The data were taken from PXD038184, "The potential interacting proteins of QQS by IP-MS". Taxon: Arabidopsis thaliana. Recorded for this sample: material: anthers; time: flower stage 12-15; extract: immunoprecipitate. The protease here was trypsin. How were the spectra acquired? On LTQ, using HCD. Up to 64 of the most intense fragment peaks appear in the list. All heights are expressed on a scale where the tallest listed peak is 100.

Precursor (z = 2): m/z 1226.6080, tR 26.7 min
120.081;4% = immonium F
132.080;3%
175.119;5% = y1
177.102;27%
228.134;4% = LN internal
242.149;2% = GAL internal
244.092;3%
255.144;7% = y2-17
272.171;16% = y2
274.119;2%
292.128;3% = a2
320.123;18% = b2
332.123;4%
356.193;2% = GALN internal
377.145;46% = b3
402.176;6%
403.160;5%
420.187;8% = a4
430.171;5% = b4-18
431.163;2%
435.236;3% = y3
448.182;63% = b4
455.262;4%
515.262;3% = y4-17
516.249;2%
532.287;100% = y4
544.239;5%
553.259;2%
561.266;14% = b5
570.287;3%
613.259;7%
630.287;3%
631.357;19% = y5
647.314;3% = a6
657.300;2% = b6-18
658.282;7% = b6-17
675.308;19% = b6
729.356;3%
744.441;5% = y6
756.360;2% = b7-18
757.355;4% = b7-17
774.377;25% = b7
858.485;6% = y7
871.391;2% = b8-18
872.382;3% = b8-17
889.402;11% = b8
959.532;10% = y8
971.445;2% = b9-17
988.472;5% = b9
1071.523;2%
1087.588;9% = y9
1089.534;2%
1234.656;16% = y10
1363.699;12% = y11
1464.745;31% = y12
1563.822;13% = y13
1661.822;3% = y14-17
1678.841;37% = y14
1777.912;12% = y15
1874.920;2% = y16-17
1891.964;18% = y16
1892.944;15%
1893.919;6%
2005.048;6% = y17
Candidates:
* FD[+57.0215]GALNVDVTEFQTNLVPYPR (0.65)
* another sequence or form (0.35)